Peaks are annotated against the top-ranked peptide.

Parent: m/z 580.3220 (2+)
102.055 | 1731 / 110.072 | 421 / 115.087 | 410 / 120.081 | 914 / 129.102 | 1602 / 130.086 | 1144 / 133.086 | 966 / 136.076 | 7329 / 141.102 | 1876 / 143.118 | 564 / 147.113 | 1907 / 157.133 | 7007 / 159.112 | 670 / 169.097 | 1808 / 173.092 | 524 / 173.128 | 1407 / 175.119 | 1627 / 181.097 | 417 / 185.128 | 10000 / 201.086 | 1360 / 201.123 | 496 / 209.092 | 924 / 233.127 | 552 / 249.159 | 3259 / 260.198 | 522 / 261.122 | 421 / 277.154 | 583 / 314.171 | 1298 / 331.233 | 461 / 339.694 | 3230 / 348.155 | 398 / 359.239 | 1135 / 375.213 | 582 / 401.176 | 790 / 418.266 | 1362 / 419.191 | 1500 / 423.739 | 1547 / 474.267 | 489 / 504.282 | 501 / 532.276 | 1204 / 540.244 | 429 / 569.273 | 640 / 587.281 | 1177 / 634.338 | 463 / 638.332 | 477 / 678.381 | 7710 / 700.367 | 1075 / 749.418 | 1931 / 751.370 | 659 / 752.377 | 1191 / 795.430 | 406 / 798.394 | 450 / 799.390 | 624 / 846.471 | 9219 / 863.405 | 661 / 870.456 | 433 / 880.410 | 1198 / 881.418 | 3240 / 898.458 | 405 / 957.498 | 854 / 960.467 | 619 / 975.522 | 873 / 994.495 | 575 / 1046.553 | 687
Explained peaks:
y1 147.113
y2 260.198
y3 331.233
y4 418.266
y6 678.381
y6++ 339.694
y7 749.418
y7++ 375.213
y8 846.471
y8++ 423.739
y9 975.522
y10 1046.553
b2 185.128
b3 314.171
y1-H2O 129.102
y1-NH3 130.086
y9-H2O 957.498
a2 157.133
int. PA-CO 141.102
int. PA 169.097
int. AQ[Deamidated]-CO 173.092
int. AQ[Deamidated] 201.086
int. PY-CO 233.127
int. PY 261.122
int. PYS 348.155
int. APYS 419.191
int. PYSAI 532.276
int. PAPYSA 587.281
imm Y 136.076
Proposed sequence: LAQ[Deamidated]PAPYSAIK, 0.99
Modifications: deamidation on Q3
Chemical formula: C54H86N12O16
Calculated monoisotopic mass: 1158.6285 Da
Error: +0.8 ppm
Source protein: Glyceraldehyde-3-phosphate dehydrogenase, testis-specific (GAPDHS, O14556)
Protein positions: 321-331
Species: Homo sapiens
Order not shown by the fragments: P6-Y7

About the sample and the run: This sample is of Homo sapiens origin. Protease: trypsin. Fragmentation | HCD.